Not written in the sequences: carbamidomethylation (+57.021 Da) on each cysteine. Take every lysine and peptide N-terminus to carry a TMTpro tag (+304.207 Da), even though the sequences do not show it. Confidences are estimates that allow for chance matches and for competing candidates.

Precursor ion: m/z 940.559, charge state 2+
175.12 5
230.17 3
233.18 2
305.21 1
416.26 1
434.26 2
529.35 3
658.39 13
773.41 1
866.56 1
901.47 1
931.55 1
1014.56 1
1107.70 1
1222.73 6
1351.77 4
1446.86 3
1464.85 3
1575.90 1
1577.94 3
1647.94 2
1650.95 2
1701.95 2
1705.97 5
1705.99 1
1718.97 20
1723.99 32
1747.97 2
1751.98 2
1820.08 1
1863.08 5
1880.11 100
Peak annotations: 175.12 = y1 +R | 416.26 = y3 +LQ | 529.35 = y4 +I | 658.39 = y5 +E | 773.41 = y6 +D | 901.47 = y7 +Q | 1014.56 = y8 +L | 1446.86 = y9 +K | 434.26 = b1 +E | 866.56 = b2 +K | 1107.70 = b4 +LQ | 1222.73 = b5 +D | 1351.77 = b6 +E | 1464.85 = b7 +I | 1577.94 = b8 +L | 1705.99 = b9 +Q | 931.55 = precursor-H2O^2 | 1880.11 = precursor | 305.21 = whole tag
Interpretation: EKLQDEILQR
Match confidence: 0.99
Other possibilities: none in contention
Modified residues: only the fixed ones
Elemental formula: C70[13C]14H144N18[15N]4O25
Calculated mass: 1879.1024 Da
From protein: Vimentin (VIM, A0A9F2NGZ5)
Precursor neutral mass: 1879.103 Da
Order not fixed by the main ion series: none

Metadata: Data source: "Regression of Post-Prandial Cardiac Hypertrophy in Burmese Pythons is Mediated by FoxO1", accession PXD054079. Sample organism: Python bivittatus. Conditions of this sample: material: heart ventricle tissue; mixed: pooled feeding timepoints (TMT multiplex). The proteins were cleaved with trypsin. These spectra were measured on Q Exactive HF-X. Where isotope peaks gave a fragment's charge, it was converted to its singly charged m/z.